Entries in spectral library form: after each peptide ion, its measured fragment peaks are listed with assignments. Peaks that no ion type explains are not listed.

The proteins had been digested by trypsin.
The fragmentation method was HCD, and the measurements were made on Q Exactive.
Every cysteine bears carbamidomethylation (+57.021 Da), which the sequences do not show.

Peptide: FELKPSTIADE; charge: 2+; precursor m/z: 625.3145
102.055 (33) imm(E)
120.080 (100) imm(F)
130.050 (15) y(1)-H2O
148.060 (63) y(1)
245.075 (22) y(2)-H2O
249.122 (33) a(2)
263.085 (57) y(2)
277.117 (40) b(2)
393.212 (26) b(7)-H2O++
702.378 (19) b(6)
803.431 (16) b(7)
916.512 (15) b(8)
P(correct): 99%